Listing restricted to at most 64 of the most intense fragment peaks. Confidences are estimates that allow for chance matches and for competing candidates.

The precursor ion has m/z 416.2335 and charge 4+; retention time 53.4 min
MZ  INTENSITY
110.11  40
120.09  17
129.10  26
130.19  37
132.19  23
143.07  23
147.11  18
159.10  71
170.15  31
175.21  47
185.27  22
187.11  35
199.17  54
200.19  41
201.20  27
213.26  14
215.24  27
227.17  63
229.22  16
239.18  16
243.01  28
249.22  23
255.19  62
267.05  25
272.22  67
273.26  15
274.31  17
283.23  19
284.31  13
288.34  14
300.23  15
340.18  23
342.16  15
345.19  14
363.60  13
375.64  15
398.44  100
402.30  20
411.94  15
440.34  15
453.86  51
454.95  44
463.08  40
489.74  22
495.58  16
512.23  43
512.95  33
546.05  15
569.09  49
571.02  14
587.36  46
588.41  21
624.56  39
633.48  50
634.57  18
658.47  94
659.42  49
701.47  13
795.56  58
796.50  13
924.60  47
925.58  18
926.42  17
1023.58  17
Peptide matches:
- WLPELVEHAK[Carbamidomethyl]NLR [likely, 75%]
- another sequence or form [unlikely, 25%]
Observed mass: 1660.905 Da
Ions assigned: {"Imm-H": 110.11, "Imm-W": 159.10, "y1": 175.21, "a2": 272.22, "y2": 288.34, "b2": 300.23, "y8+++": 342.16, "y6++": 398.44, "y3": 402.30, "precursor-H2O++++": 411.94, "y7++": 463.08, "y8++": 512.23, "y9++": 569.09, "y4": 587.36, "y4 13C": 588.41, "y10++": 633.48, "y5": 658.47, "y5 13C": 659.42, "y6": 795.56, "y6 13C": 796.50, "y7": 924.60, "y7 13C": 925.58, "y8": 1023.58}

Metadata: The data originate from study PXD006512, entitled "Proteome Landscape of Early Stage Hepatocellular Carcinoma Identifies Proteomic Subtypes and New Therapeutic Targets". Sample source (organism): Homo sapiens. The protease used was trypsin. Instrument: Orbitrap Fusion, HCD. Fragments were measured at unit resolution, so match them within 0.5 m/z.